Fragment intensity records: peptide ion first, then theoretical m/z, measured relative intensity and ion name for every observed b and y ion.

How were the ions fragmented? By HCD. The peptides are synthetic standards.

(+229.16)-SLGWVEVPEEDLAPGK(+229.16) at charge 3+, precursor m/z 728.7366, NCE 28
- 265.679 21% y3++
- 301.197 3% y4++
- 376.276 5% y1+
- 433.297 6% y2+
- 530.350 100% y3+
- 592.822 7% y9++
- 601.387 18% y4+
- 673.387 6% b4+
- 772.456 7% b5+
- 829.498 2% y6+
- 901.498 22% b6+
- 958.541 1% y7+
- 1000.567 63% b7+
- 1184.636 6% y9+
- 1470.731 5% b11+
- 1654.853 1% b13+

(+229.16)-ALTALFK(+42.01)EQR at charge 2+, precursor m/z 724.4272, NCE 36
- 175.119 55% y1+
- 301.207 99% b1+
- 303.178 100% y2+
- 414.291 55% b2+
- 432.220 8% y3+
- 508.821 6% b7++
- 515.339 50% b3+
- 586.376 73% b4+
- 602.326 13% y4+
- 699.460 93% b5+
- 749.394 24% y5+
- 846.529 58% b6+
- 862.478 21% y6+
- 933.515 42% y7+
- 1016.634 26% b7+
- 1034.563 65% y8+
- 1145.677 28% b8+
- 1147.647 57% y9+
- 1273.735 14% b9+

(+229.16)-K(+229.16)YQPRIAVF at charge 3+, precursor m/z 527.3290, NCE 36
- 166.086 45% y1+
- 265.155 12% y2+
- 294.218 17% b1++
- 375.749 17% b2++
- 439.779 100% b3++
- 488.305 12% b4++
- 566.356 18% b5++
- 587.428 5% b1+
- 622.898 12% b6++
- 658.416 44% b7++
- 702.430 50% y6+
- 707.950 13% b8++
- 750.491 4% b2+
- 830.488 10% y7+
- 878.550 10% b3+
- 993.552 37% y8+

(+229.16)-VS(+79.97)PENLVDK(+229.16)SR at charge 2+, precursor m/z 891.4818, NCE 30
- 175.119 14% y1+
- 262.151 5% y2+
- 329.239 47% b1+
- 496.237 29% b2+
- 530.819 6% y7++
- 619.409 92% y3+
- 643.867 31% y9++
- 722.332 7% b4+
- 734.436 13% y4+
- 833.504 100% y5+
- 836.375 5% b5+
- 946.588 7% y6+
- 1048.528 3% b7+
- 1060.631 16% y7+
- 1163.555 12% b8+
- 1286.727 87% y9+
- 1453.725 2% y10+

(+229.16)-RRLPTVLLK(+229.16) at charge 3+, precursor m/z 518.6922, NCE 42
- 193.639 2% b1++
- 271.690 14% b2++
- 376.276 100% y1+
- 386.271 11% b1+
- 427.282 9% b5++
- 476.816 9% b6++
- 489.360 77% y2+
- 533.358 12% b7++
- 542.372 4% b2+
- 584.903 7% y8++
- 589.900 8% b8++
- 602.444 48% y3+
- 655.456 3% b3+
- 701.512 17% y4+
- 802.560 4% y5+
- 899.613 9% y6+
- 952.625 3% b6+
- 1178.793 3% b8+

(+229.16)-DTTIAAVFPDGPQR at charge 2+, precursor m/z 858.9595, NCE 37
- 175.119 10% y1+
- 345.197 16% b1+
- 400.230 2% y3+
- 446.245 7% b2+
- 457.252 100% y4+
- 529.275 3% y10++
- 547.292 17% b3+
- 660.377 13% b4+
- 669.331 5% y6+
- 731.414 16% b5+
- 802.451 20% b6+
- 816.400 4% y7+
- 901.519 13% b7+
- 915.468 2% y8+
- 986.505 3% y9+
- 1048.588 5% b8+
- 1057.542 5% y10+
- 1170.627 2% y11+
- 1260.667 3% b10+
- 1271.674 1% y12+
- 1372.722 2% y13+

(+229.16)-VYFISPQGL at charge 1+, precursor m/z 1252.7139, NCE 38
- 132.102 2% y1+
- 317.182 3% y3+
- 329.239 80% b1+
- 414.235 10% y4+
- 492.302 100% b2+
- 501.267 3% y5+
- 639.370 86% b3+
- 752.454 21% b4+
- 839.486 10% b5+

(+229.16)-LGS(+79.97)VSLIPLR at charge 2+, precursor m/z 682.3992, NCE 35
- 175.119 74% y1+
- 288.203 3% y2+
- 343.254 37% b1+
- 385.256 100% y3+
- 400.276 18% b2+
- 498.340 29% y4+
- 567.274 2% b3+
- 611.424 16% y5+
- 698.456 25% y6+
- 753.375 5% b5+
- 797.524 39% y7+
- 866.459 7% b6+
- 979.543 26% b7+
- 1189.679 3% b9+

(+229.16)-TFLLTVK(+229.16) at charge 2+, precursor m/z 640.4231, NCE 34
- 331.218 66% b1+
- 376.276 87% y1+
- 475.344 43% y2+
- 478.286 57% b2+
- 576.392 93% y3+
- 591.370 95% b3+
- 689.476 100% y4+
- 704.454 75% b4+
- 802.560 48% y5+
- 805.502 46% b5+
- 904.570 22% b6+
- 949.628 60% y6+

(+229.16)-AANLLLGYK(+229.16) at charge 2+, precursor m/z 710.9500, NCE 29
- 301.207 23% b1+
- 372.244 23% b2+
- 376.276 38% y1+
- 486.287 31% b3+
- 539.339 23% y2+
- 596.361 100% y3+
- 599.371 54% b4+
- 709.445 85% y4+
- 712.456 85% b5+
- 822.529 46% y5+
- 825.540 77% b6+
- 882.561 23% b7+
- 935.613 23% y6+
- 1045.624 23% b8+
- 1049.656 23% y7+
- 1120.693 31% y8+